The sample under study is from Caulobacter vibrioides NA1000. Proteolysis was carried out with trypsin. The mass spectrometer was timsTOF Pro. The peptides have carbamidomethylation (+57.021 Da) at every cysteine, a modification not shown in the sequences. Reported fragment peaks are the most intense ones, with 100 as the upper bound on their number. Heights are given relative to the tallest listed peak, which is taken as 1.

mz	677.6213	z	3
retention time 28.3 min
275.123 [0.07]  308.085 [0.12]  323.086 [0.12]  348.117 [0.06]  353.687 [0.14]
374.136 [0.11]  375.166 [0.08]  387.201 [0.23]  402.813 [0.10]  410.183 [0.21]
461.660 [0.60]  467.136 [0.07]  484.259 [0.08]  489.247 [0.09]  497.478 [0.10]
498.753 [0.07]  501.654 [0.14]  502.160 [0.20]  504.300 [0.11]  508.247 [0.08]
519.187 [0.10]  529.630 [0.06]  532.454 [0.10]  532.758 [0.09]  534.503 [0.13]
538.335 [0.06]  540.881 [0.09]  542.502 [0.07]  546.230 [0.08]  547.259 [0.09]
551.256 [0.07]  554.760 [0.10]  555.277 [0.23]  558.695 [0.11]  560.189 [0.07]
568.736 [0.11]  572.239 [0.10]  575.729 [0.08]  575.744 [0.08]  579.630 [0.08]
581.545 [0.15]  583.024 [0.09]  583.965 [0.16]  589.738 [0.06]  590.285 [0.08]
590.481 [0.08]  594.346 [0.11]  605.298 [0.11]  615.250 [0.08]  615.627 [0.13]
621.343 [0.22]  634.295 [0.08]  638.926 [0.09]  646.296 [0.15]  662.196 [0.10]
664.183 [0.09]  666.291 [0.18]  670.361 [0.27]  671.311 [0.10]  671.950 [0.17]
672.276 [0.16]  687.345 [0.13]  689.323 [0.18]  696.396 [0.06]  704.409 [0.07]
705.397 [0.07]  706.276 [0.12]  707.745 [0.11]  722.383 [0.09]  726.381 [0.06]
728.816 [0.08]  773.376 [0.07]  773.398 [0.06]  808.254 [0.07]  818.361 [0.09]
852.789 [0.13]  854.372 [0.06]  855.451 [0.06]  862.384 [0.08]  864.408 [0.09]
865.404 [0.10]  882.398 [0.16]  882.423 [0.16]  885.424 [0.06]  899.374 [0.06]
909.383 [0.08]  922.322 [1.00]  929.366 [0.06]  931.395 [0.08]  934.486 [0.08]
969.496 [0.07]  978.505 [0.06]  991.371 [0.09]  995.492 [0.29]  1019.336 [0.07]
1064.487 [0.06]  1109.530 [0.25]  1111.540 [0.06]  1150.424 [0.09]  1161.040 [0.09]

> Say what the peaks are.
308.085 y2 | 502.160 y4 | 662.196 y5 | 922.322 y7 | 461.660 y7²⁺ | 508.247 b5 | 621.343 b6 | 722.383 b7 | 882.423 b8 | 995.492 b9 | 1109.530 b10 | 555.277 b10²⁺ | 862.384 b15²⁺ | 1019.336 y8-NH3 | 929.366 y15-NH3²⁺ | 864.408 b8-H2O | 489.247 b9-H2O²⁺ | 671.950 parent-NH3³⁺ | 375.166 int ITC

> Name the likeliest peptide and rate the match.
- VGDHVITCLNPYCGHCE - almost certain, 99%

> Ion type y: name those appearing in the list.
y2, y4, y5 and y7.

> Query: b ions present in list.
b5, b6, b7, b8, b9, b10 and b15.